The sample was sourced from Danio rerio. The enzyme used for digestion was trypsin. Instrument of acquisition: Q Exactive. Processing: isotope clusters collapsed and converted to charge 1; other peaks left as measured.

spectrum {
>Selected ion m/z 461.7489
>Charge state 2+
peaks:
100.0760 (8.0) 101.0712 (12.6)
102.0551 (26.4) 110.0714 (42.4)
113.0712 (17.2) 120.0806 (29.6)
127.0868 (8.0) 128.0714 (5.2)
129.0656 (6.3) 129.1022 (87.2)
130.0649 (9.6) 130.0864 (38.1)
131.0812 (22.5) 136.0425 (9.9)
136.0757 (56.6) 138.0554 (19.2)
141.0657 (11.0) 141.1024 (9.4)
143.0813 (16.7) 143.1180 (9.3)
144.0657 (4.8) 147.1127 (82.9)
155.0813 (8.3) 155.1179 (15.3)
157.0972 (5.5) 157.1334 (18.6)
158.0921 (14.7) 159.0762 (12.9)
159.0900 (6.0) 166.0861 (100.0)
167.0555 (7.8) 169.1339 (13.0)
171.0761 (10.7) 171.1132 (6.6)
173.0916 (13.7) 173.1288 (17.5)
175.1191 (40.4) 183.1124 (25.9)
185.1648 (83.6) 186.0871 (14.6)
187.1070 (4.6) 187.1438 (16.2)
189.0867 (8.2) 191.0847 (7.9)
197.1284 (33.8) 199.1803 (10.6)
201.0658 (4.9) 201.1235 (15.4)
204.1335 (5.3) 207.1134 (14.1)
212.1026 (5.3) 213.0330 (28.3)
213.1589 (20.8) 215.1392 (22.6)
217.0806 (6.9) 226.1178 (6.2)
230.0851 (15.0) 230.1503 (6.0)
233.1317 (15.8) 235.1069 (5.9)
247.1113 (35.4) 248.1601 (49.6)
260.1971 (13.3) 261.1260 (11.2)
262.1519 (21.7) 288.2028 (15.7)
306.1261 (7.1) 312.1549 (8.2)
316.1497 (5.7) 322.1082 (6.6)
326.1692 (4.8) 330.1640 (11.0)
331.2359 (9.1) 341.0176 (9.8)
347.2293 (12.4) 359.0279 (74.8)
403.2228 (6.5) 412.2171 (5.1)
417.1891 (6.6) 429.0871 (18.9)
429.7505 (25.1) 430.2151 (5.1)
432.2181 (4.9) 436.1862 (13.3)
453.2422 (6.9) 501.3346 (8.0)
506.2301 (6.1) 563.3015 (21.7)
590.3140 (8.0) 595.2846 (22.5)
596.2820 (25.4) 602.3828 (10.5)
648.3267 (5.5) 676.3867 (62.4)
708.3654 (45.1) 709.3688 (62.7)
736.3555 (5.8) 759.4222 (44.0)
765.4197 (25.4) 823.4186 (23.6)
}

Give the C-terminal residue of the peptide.
Lysine [K].

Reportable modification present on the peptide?
Yes, modified as follows: oxidation on M2.

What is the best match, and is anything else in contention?
VM(ox)LTDVTK
Probability: 0.99

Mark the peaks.
m/z 129.10: y1-H2O
m/z 147.11: y1
m/z 676.39: y6
m/z 248.16: y2
m/z 759.42: y7-CH4SO
m/z 130.09: y1-NH3
m/z 247.11: b2
m/z 183.11: b2-CH4SO
m/z 429.75: precursor-CH4SO²⁺
m/z 823.42: y7
m/z 563.30: y5
m/z 347.23: y3
m/z 453.24: precursor-NH3²⁺
m/z 230.15: y2-H2O
m/z 412.22: y7²⁺

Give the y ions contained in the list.
y1, y2, y3, y5, y6 and y7.

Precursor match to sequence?
Error -0.9 ppm vs. calculated m/z 461.7493.